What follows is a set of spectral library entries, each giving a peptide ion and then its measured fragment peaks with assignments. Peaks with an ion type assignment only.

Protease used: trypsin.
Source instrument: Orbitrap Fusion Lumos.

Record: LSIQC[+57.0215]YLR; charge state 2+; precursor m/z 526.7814
739.354 [999] y5
939.470 [662] y7
611.296 [590] y4
852.438 [566] y6
173.128 [276] a2
201.123 [199] b2
722.329 [185] y5-17
175.119 [125] y1
451.266 [117] y3
296.196 [75] b3-18
242.149 [70] internal IQ
922.449 [61] y7-17
288.202 [55] y2
921.459 [42] y7-18
835.414 [32] y6-17
594.271 [31] y4-17
183.113 [30] b2-18
101.071 [23] imm(Q)
329.181 [20] internal SIQ
271.176 [20] y2-17
324.101 [16] internal C[+57.0215]Y
437.184 [15] internal C[+57.0215]YL
402.180 [14] internal IQC[+57.0215]
289.096 [14] internal QC[+57.0215]
136.076 [13] imm(Y)
434.238 [13] y3-17
452.160 [10] internal QC[+57.0215]Y
Confidence in the match: confident, 99%

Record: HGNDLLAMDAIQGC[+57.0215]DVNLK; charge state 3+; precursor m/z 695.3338
721.362 [999] b7
650.324 [798] b6
805.385 [797] y7
1038.465 [795] b10
967.427 [560] b9
916.419 [557] y8-17
537.240 [410] b5
933.443 [360] y8
318.111 [310] internal AMD
915.433 [234] y8-18
374.239 [227] y3
247.074 [165] internal MD
1046.527 [159] y9
473.307 [146] y4
424.156 [144] b4
104.053 [118] imm(M)
1151.544 [117] b11
1010.470 [116] a10
748.366 [113] y6
852.400 [112] b8
588.335 [92] y5
260.196 [85] y2
147.113 [85] y1
357.213 [81] y3-17
333.084 [75] internal GC[+57.0215]D
693.366 [71] a7
622.328 [68] a6
949.414 [63] b9-18
1117.573 [60] y10
1232.593 [55] y11
509.247 [51] a5
101.071 [48] imm(Q)
129.102 [48] y1-18
Confidence in the match: confident, 99%

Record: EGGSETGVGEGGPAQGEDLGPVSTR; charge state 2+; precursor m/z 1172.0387
1626.770 [999] y17
729.423 [949] y7
1440.703 [862] y15
616.341 [620] y6
1030.511 [557] y10
844.450 [392] y8
363.198 [299] y3
1326.674 [283] y13
559.315 [279] y5
1158.577 [246] y11
600.228 [167] b7-18
699.291 [144] b8-18
313.115 [137] b4-18
175.119 [110] y1
276.166 [101] y2
543.205 [98] b6-18
973.488 [86] y9
1383.674 [80] y14
244.094 [69] b3
442.156 [69] b5-18
598.245 [64] internal PAQGED
341.181 [63] internal GPVS
Confidence in the match: confident, 99%

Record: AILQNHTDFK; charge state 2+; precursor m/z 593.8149
157.133 [999] a2
1002.498 [981] y8
294.181 [749] y2
185.128 [446] b2
872.391 [446] y7-17
761.355 [403] y6
889.414 [281] y7
147.113 [240] y1
129.102 [215] y1-18
647.313 [207] y5
510.255 [171] y4
744.327 [120] y6-17
468.182 [117] internal NHTD
493.249 [113] internal LQNH
130.086 [105] y1-17
242.150 [102] internal LQ
893.447 [94] b8
876.423 [93] b8-17
354.140 [82] internal HTD
409.208 [79] y3
871.407 [74] y7-18
298.212 [70] b3
252.109 [69] internal NH
629.302 [68] y5-18
120.081 [66] imm(F)
276.170 [62] y2-18
110.071 [56] imm(H)
Confidence in the match: confident, 99%

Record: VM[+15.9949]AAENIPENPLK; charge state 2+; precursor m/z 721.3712
697.387 [999] y6
318.145 [357] b3
1195.629 [344] y11
247.110 [314] b2
357.249 [292] y3
341.145 [220] internal PEN
1053.558 [191] y9
1124.594 [175] y10
924.515 [175] y8
680.358 [154] y6-17
471.295 [151] y4
810.470 [117] y7
183.112 [98] b2-64
219.080 [88] internal M[+15.9949]A
Confidence in the match: confident, 99%

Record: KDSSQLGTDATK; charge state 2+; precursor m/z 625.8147
129.102 [999] y1-18
1122.526 [996] y11
1007.499 [717] y10
592.292 [715] y6
705.377 [492] y7
319.196 [446] y3
147.112 [439] y1
932.429 [414] b9
248.160 [344] y2
1104.509 [272] b11
130.086 [236] y1-17
244.128 [235] b2
616.807 [234] p-18(2+)
816.406 [234] y8-17
659.332 [222] b6
434.225 [199] y4
1086.498 [185] b11-18
226.118 [172] b2-18
1003.473 [157] b10
535.271 [115] y5
227.103 [115] b2-17
631.340 [114] a6
101.107 [109] a1
331.160 [92] b3
529.226 [92] b5-17
546.248 [88] b5
230.149 [87] y2-18
641.321 [84] b6-18
Confidence in the match: confident, 99%